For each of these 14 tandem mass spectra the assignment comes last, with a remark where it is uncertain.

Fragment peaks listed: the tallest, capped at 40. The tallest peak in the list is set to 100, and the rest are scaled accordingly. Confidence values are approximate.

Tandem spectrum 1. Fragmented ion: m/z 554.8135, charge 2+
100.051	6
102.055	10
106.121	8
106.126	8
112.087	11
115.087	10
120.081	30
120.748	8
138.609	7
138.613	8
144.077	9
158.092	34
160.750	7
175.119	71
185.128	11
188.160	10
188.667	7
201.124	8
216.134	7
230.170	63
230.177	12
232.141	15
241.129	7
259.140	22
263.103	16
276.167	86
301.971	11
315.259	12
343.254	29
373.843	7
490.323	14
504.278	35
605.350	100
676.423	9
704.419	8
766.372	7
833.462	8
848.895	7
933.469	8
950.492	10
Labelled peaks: {"175.119": "y1 +R", "276.167": "y2 +T", "504.278": "y4 +VE", "766.372": "y6 +FD", "343.254": "b1 +[+229.1629]-L", "490.323": "b2 +F", "605.350": "b3 +D", "704.419": "b4 +V", "833.462": "b5 +E", "158.092": "y1-NH3", "259.140": "y2-NH3", "315.259": "a1", "676.423": "a4", "263.103": "FD internal", "102.055": "immonium E", "112.087": "immonium R-NH3", "120.081": "immonium F", "230.170": "whole tag"}
Putative peptide: [+229.1629]-LFDVETR
Assignment confidence: 95%
Error: -0.2 ppm; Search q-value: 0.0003; Order not fixed by the main ion series: none

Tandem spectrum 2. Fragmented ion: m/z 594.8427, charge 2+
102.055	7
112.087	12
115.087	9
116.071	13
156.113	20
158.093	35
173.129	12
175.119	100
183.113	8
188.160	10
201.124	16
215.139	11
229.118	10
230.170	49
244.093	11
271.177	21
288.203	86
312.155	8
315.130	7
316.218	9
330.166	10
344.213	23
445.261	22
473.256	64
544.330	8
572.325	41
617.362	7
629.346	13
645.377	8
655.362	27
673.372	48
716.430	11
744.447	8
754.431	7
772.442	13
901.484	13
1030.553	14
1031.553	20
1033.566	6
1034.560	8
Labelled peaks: {"175.119": "y1 +R", "288.203": "y2 +L", "617.362": "y5 +TVE", "716.430": "y6 +V", "344.213": "b1 +[+229.1629]-N", "473.256": "b2 +E", "572.325": "b3 +V", "673.372": "b4 +T", "772.442": "b5 +V", "901.484": "b6 +E", "158.093": "y1-NH3", "271.177": "y2-NH3", "655.362": "b4-H2O", "754.431": "b5-H2O", "316.218": "a1", "445.261": "a2", "544.330": "a3", "645.377": "a4", "744.447": "a5", "173.129": "VT-CO internal", "183.113": "VT-H2O internal", "201.124": "VT internal", "229.118": "EV internal", "312.155": "EVT-H2O internal", "330.166": "EVT internal", "102.055": "immonium E", "112.087": "immonium R-NH3", "230.170": "whole tag"}
Putative peptide: [+229.1629]-NEVTVELR
Assignment confidence: 99%
Error: -0.4 ppm; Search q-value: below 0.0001; Protein's organism: Drosophila melanogaster; Order not fixed by the main ion series: none

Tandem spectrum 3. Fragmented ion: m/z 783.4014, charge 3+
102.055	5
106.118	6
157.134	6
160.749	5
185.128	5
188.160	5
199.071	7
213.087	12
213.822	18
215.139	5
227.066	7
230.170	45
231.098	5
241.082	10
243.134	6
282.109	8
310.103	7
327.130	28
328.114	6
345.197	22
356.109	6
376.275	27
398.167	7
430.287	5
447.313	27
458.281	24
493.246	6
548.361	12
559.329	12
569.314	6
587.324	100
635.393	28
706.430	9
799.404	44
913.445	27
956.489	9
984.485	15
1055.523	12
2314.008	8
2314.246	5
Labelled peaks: {"376.275": "y1 +K[+229.1629]", "447.313": "y2 +A", "548.361": "y3 +T", "635.393": "y4 +S", "706.430": "y5 +A", "345.197": "b1 +[+229.1629]-D", "458.281": "b2 +L", "587.324": "b3 +E", "799.404": "b5 +PD", "913.445": "b6 +N", "984.485": "b7 +A", "1055.523": "b8 +A", "569.314": "b3-H2O", "430.287": "a2", "559.329": "a3", "956.489": "a7", "157.134": "AL-CO internal", "185.128": "AL internal", "213.087": "PD internal", "215.139": "LE-CO internal", "243.134": "LE internal", "327.130": "PDN internal", "398.167": "PDNA internal", "102.055": "immonium E", "230.170": "whole tag"}
Putative peptide: [+229.1629]-DLEPDNAALEEDTASTAK[+229.1629]
Assignment confidence: 99%
Error: +1.2 ppm; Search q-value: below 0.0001; Protein's organism: Drosophila melanogaster; Order not fixed by the main ion series: P4-D5, L9-T13

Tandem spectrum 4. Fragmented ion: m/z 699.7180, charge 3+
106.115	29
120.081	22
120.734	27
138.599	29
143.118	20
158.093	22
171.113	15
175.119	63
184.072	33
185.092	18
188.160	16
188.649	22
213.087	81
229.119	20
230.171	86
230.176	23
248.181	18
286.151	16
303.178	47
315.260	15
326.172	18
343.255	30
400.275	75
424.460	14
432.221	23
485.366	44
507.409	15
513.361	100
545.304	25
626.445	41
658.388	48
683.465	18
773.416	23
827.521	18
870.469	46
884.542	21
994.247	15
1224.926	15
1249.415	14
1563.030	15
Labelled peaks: {"175.119": "y1 +R", "303.178": "y2 +Q", "432.221": "y3 +E", "545.304": "y4 +L", "658.388": "y5 +I", "773.416": "y6 +D", "870.469": "y7 +P", "343.255": "b1 +[+229.1629]-I", "400.275": "b2 +G", "513.361": "b3 +I", "626.445": "b4 +I", "683.465": "b5 +G", "827.521": "b7 +GS", "884.542": "b8 +G", "158.093": "y1-NH3", "286.151": "y2-NH3", "315.260": "a1", "485.366": "a3", "143.118": "GI-CO internal", "171.113": "GI internal", "185.092": "DP-CO internal", "213.087": "DP internal", "229.119": "LD internal", "326.172": "PDI internal", "230.171": "whole tag"}
Putative peptide: [+229.1629]-IGIIGGSGLDDPDILEQR
Assignment confidence: 99%
Error: +0.3 ppm; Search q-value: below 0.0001; Protein's organism: Drosophila melanogaster; Order not fixed by the main ion series: G6-S7, L9-D11

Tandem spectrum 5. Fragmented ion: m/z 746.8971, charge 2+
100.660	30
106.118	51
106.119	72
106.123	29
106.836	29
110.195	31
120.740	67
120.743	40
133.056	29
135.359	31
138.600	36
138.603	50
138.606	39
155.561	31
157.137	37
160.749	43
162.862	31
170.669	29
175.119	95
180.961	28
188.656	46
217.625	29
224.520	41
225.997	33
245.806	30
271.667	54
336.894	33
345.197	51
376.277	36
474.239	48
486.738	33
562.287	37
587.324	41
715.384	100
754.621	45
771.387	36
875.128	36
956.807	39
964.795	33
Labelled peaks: {"175.119": "y1 +R", "345.197": "b1 +[+229.1629]-D", "474.239": "b2 +E", "587.324": "b3 +L", "715.384": "b4 +Q"}
Putative peptide: [+229.1629]-DELQIITM[+15.9949]ER
Assignment confidence: 98%
Error: -0.6 ppm; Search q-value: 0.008; Protein's organism: Drosophila melanogaster; Order not fixed by the main ion series: I5-E9

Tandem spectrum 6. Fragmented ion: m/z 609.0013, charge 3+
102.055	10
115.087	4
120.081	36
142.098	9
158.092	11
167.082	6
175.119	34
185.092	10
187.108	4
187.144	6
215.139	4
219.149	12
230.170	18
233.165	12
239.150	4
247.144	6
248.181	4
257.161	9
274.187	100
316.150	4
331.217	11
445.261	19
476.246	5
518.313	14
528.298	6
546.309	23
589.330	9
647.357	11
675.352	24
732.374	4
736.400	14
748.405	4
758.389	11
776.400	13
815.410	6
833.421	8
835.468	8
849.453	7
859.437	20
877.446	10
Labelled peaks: {"175.119": "y1 +R", "274.187": "y2 +V", "476.246": "y4 +SD", "589.330": "y5 +L", "736.400": "y6 +F", "835.468": "y7 +V", "331.217": "b1 +[+229.1629]-T", "445.261": "b2 +N", "546.309": "b3 +T", "675.352": "b4 +E", "776.400": "b5 +T", "877.446": "b6 +T", "158.092": "y1-NH3", "257.161": "y2-NH3", "528.298": "b3-H2O", "758.389": "b5-H2O", "859.437": "b6-H2O", "518.313": "a3", "647.357": "a4", "748.405": "a5", "849.453": "a6", "187.144": "TI-CO internal", "215.139": "TI internal", "219.149": "VF-CO internal", "247.144": "VF internal", "316.150": "LSD internal", "102.055": "immonium E", "120.081": "immonium F", "230.170": "whole tag"}
Putative peptide: [+229.1629]-TNTETTIVFLSDVR
Assignment confidence: 99%
Error: -0.6 ppm; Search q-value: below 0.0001; Protein's organism: Drosophila melanogaster; Order not fixed by the main ion series: S11-D12

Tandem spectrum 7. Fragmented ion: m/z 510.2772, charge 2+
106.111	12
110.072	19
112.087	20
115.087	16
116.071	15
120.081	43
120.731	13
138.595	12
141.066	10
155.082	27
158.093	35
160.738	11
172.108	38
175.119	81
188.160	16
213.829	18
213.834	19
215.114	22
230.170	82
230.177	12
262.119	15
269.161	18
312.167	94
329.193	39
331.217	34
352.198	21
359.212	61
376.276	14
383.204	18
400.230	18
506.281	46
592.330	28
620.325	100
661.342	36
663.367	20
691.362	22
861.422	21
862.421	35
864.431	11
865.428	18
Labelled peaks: {"175.119": "y1 +R", "329.193": "y3 +PG", "400.230": "y4 +A", "661.342": "y6 +FN", "359.212": "b1 +[+229.1629]-E", "506.281": "b2 +F", "620.325": "b3 +N", "691.362": "b4 +A", "158.093": "y1-NH3", "215.114": "y2-NH3", "312.167": "y3-NH3", "383.204": "y4-NH3", "331.217": "a1", "592.330": "a3", "663.367": "a4", "155.082": "PG internal", "262.119": "FN internal", "112.087": "immonium R-NH3", "120.081": "immonium F", "230.170": "whole tag"}
Putative peptide: [+229.1629]-EFNAPGR
Assignment confidence: 98%
Error: -0.0 ppm; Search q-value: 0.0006; Protein's organism: Drosophila melanogaster; Order not fixed by the main ion series: P5-G6

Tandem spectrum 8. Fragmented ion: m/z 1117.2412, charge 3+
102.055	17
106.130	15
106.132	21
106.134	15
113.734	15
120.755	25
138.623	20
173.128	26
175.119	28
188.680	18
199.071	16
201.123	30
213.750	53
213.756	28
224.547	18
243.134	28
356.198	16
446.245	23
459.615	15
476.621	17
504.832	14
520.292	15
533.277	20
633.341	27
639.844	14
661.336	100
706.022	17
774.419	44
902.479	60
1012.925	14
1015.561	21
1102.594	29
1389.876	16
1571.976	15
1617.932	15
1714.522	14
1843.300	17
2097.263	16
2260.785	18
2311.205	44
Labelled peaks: {"175.119": "y1 +R", "446.245": "b2 +[+229.1629]-SE", "533.277": "b3 +S", "661.336": "b4 +Q", "774.419": "b5 +L", "902.479": "b6 +Q", "1015.561": "b7 +L", "1102.594": "b8 +S", "633.341": "a4", "102.055": "immonium E"}
Putative peptide: [+229.1629]-SESQLQLSLESLEESELETLINEGSSLR
Assignment confidence: 90%
Error: +0.9 ppm; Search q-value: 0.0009; Protein's organism: Drosophila melanogaster; Order not fixed by the main ion series: S1-E2, L9-L27

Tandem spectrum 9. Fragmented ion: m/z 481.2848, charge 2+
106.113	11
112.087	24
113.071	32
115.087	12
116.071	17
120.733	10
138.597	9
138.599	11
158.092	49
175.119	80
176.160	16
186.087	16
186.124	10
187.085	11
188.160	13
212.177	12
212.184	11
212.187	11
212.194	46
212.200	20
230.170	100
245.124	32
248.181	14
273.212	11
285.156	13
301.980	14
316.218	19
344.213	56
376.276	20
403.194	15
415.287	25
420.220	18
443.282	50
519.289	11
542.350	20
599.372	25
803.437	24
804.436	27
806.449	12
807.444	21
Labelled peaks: {"175.119": "y1 +R", "420.220": "y4 +GTS", "519.289": "y5 +V", "344.213": "b1 +[+229.1629]-N", "443.282": "b2 +V", "542.350": "b3 +V", "599.372": "b4 +G", "158.092": "y1-NH3", "245.124": "y2-NH3", "403.194": "y4-NH3", "316.218": "a1", "415.287": "a2", "112.087": "immonium R-NH3", "230.170": "whole tag"}
Putative peptide: [+229.1629]-NVVGTSR
Assignment confidence: 98%
Error: -0.5 ppm; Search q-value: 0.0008; Order not fixed by the main ion series: T5-S6

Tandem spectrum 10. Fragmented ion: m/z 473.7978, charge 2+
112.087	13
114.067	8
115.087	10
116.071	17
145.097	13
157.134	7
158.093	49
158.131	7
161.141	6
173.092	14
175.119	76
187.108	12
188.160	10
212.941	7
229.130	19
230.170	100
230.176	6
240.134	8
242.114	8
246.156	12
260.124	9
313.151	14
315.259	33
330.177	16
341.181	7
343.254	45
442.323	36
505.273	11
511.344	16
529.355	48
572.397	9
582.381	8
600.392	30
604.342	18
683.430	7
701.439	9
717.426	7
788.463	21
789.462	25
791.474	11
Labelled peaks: {"175.119": "y1 +R", "246.156": "y2 +A", "505.273": "y5 +SAT", "604.342": "y6 +V", "343.254": "b1 +[+229.1629]-I", "442.323": "b2 +V", "529.355": "b3 +S", "600.392": "b4 +A", "701.439": "b5 +T", "158.093": "y1-NH3", "229.130": "y2-NH3", "330.177": "y3-NH3", "511.344": "b3-H2O", "582.381": "b4-H2O", "683.430": "b5-H2O", "315.259": "a1", "572.397": "a4", "145.097": "AT-CO internal", "173.092": "AT internal", "187.108": "VS internal", "242.114": "SAT-H2O internal", "260.124": "SAT internal", "112.087": "immonium R-NH3", "230.170": "whole tag"}
Putative peptide: [+229.1629]-IVSATAR
Assignment confidence: 99%
Error: +0.0 ppm; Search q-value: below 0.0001; Protein's organism: Drosophila melanogaster; Order not fixed by the main ion series: none

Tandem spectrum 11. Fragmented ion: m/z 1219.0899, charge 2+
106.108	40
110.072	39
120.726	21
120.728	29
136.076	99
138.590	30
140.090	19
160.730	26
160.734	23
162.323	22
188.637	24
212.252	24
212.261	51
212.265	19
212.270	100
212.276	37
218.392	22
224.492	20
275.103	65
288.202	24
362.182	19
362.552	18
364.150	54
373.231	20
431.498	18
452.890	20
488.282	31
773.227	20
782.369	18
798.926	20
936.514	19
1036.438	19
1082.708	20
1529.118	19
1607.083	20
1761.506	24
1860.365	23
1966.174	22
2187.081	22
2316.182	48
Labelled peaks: {"288.202": "y2 +LR", "488.282": "y4 +AE", "364.150": "b3 +[+42.0106]-SYA", "275.103": "b2-H2O", "110.072": "immonium H", "136.076": "immonium Y"}
Putative peptide: [+42.0106]-SYAADVLNSAHLELHGGGDAELR
Assignment confidence: 60%
Competing matches: none of these (40%)

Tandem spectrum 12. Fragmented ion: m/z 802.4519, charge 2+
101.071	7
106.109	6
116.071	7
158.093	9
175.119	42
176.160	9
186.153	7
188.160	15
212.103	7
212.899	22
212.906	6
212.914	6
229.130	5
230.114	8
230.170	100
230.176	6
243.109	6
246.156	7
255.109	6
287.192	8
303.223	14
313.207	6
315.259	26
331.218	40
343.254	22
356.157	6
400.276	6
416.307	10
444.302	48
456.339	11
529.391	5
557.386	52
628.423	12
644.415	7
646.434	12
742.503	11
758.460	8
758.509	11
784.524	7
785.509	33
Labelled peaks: {"175.119": "y1 +R", "343.254": "b1 +[+229.1629]-I", "456.339": "b2 +L", "557.386": "b3 +T", "644.415": "b4 +S", "758.460": "b5 +N", "158.093": "y1-NH3", "315.259": "a1", "529.391": "a3", "101.071": "immonium Q", "230.170": "whole tag"}
Putative peptide: [+229.1629]-ILTSNQTQVTNR
Assignment confidence: 99%
Error: +0.0 ppm; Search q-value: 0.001; Protein's organism: Drosophila melanogaster; Order not fixed by the main ion series: Q6-N11

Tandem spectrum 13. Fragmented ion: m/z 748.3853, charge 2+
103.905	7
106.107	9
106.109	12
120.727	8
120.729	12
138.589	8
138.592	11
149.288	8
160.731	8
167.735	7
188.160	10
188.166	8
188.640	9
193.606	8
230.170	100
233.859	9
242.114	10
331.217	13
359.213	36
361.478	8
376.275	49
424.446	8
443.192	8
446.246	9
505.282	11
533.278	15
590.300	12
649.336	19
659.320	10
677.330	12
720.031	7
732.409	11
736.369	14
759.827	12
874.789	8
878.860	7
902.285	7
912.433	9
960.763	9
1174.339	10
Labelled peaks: {"376.275": "y1 +K[+229.1629]", "732.409": "y5", "359.213": "b1 +[+229.1629]-E", "446.246": "b2 +S", "533.278": "b3 +S", "590.300": "b4 +G", "677.330": "b5 +S", "659.320": "b5-H2O", "331.217": "a1", "505.282": "a3", "649.336": "a5", "242.114": "PSG internal", "230.170": "whole tag"}
Putative peptide: [+229.1629]-ESSGSSPSGDK[+229.1629]
Assignment confidence: 99%
Error: -0.5 ppm; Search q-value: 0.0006; Protein's organism: Drosophila melanogaster; Order not fixed by the main ion series: P7-D10

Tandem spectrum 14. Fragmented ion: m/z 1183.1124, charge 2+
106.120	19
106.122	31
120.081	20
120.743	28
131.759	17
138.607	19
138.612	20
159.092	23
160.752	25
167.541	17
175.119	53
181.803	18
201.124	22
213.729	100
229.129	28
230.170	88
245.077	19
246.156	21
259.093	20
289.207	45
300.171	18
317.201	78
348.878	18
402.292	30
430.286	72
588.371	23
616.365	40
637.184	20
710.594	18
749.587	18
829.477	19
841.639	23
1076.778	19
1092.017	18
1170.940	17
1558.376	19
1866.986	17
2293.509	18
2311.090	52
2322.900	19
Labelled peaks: {"175.119": "y1 +R", "246.156": "y2 +A", "829.477": "y7", "317.201": "b1 +[+229.1629]-S", "430.286": "b2 +L", "616.365": "b3 +W", "229.129": "y2-NH3", "289.207": "a1", "402.292": "a2", "588.371": "a3", "120.081": "immonium F", "159.092": "immonium W", "230.170": "whole tag"}
Putative peptide: [+229.1629]-SLWIGTEEFEDLDEIIAR
Assignment confidence: 90%
Error: +2.1 ppm; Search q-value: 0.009; Order not fixed by the main ion series: I4-D11, L12-I16

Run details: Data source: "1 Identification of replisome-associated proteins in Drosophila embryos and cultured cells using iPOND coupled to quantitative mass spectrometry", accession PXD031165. Taxon: Drosophila melanogaster. iPOND (isolation of proteins on nascent DNA) coupled to TMT quantitative proteomics was used to identify replication fork-associated proteins in post-MZT Drosophila embryos and cultured S2 cells. EdU pulse-labelled samples were compared with thymidine chase controls across biological replicates multiplexed in one TMT experiment per system. Conditions of this sample: material: whole embryos; time: 3-5 h after egg laying (post-MZT); extract: iPOND streptavidin pull-down of EdU-labelled nascent chromatin; multiplexed conditions: EdU pulse and thymidine chase replicates. Digestion: trypsin. Fragmentation = HCD.